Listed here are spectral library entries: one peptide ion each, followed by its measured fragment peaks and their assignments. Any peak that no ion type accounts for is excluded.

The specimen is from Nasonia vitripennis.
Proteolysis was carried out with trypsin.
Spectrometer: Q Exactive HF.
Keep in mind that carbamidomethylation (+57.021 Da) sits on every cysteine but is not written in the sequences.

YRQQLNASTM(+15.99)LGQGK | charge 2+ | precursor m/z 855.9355
129.102 / 23 [y1-H2O]
130.087 / 2 [y1-NH3]
147.113 / 3 [y1]
204.134 / 12 [y2]
332.191 / 2 [y3]
389.214 / 12 [y4]
502.299 / 5 [y5]
576.283 / 2 [b4]
649.331 / 2 [y6]
689.370 / 5 [b5]
750.383 / 3 [y7]
803.416 / 3 [b6]
823.933 / 100 [parent-CH4SO(2+)]
846.928 / 10 [parent-H2O(2+)]
847.423 / 13 [parent-NH3(2+)]
874.454 / 5 [b7]
961.485 / 2 [b8]
1062.533 / 3 [b9]
1209.557 / 6 [b10]
1258.646 / 2 [b11-CH4SO]
1315.682 / 2 [b12-CH4SO]
1322.650 / 5 [b11]
1379.667 / 2 [b12]
Est. probability: 99%

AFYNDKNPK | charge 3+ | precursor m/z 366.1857
84.081 / 14 [imm(K-NH3)]
87.056 / 2 [imm(N)]
120.081 / 100 [imm(F)]
129.102 / 21 [y1-H2O]
130.086 / 6 [y1-NH3]
136.076 / 85 [imm(Y)]
147.112 / 7 [y1]
191.118 / 46 [a2]
219.113 / 4 [b2]
226.155 / 5 [y2-H2O]
244.165 / 16 [y2]
278.114 / 5 [int(YN)]
283.144 / 25 [int(FY-CO)]
311.138 / 4 [int(FY)]
341.181 / 2 [y3-NH3]
349.676 / 4 [y6-NH3(2+)]
393.139 / 2 [int(YND)]
431.210 / 4 [y7-NH3(2+)]
439.721 / 26 [y7(2+)]
472.214 / 8 [int(NDKN)]
486.303 / 9 [y4]
513.256 / 15 [y8(2+)]
521.233 / 1 [int(YNDK)]
583.317 / 1 [y5-H2O]
601.330 / 15 [y5]
698.346 / 7 [y6-NH3]
715.373 / 27 [y6]
861.402 / 1 [y7-NH3]
878.427 / 4 [y7]
Est. probability: 99%